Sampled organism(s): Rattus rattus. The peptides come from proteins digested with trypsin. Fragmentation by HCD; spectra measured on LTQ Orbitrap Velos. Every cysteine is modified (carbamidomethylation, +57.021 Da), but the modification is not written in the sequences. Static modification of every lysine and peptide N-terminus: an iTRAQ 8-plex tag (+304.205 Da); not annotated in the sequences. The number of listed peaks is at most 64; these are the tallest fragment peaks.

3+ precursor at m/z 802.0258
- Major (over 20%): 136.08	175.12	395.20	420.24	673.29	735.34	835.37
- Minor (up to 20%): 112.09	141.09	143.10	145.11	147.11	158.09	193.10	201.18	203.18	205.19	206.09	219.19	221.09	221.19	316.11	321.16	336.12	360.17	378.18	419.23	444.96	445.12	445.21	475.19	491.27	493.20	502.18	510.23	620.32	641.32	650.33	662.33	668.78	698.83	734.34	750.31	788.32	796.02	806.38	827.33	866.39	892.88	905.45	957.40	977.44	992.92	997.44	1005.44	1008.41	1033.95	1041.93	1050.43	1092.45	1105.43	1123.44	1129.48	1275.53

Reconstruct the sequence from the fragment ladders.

The neutral mass calculated from the precursor m/z 802.0258 and charge 3+ is 2403.056 Da.

y ladder, read from the C-terminal end, beginning with water plus a proton (19.018):
y1 175.12: +156.10 = R
y3 395.20: +220.08 = a gap (could be G + Y, in either order)
y4 510.23: +115.03 = D
y5 673.29: +163.06 = Y
y6 788.32: +115.03 = D
y8 1008.41: +220.09 = a gap (could be G + Y, in either order)
y9 1123.44: +115.03 = D
Last y ion to whole peptide (MH+): 1280.62 = an unassigned stretch

b series, read from the N-terminus, beginning at a proton (1.007):
b1 420.24: +419.23 = D with the terminal +304.21
b2 491.27: +71.03 = A
b3 620.32: +129.05 = E
b4 735.34: +115.02 = D
b5 806.38: +71.04 = A
b6 905.45: +99.07 = V

Between the cleavages of b 905.45 and y 1123.44, by the precursor mass: 376.18 = an unassigned stretch

The steps fix DAEDAV{376.18}D{220.09}DYD{220.08}R, where a mass stands for residues that they leave open.

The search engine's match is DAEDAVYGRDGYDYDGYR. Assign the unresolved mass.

The gap of 376.18 is YGR, calculated 376.186.
The gap of 220.09 is GY, calculated 220.085.
The gap of 220.08 is GY, calculated 220.085.
Calculated mass 2403.056 Da; observed 2403.056 Da.

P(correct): 99%
Annotation: 112.09 R-NH3 immonium, 136.08 Y immonium, 158.09 y1-NH3, 175.12 y1, 193.10 int(YG-CO), 221.09 int(YG), 316.11 int(AED), 321.16 y2-NH3, 336.12 int(DGY), 378.18 y3-NH3, 395.20 y3, 420.24 b1, 491.27 b2, 493.20 y4-NH3, 510.23 y4, 620.32 b3, 641.32 b9^2, 668.78 y11^2, 673.29 y5, 698.83 b10^2, 735.34 b4, 750.31 y12^2, 788.32 y6, 796.02 prec-H2O^3, 806.38 b5, 835.37 y14^2, 866.39 b13^2, 892.88 y15^2, 905.45 b6, 957.40 y16^2, 992.92 y17^2, 1005.44 b15^2, 1008.41 y8, 1033.95 b16^2, 1105.43 y9-H2O, 1123.44 y9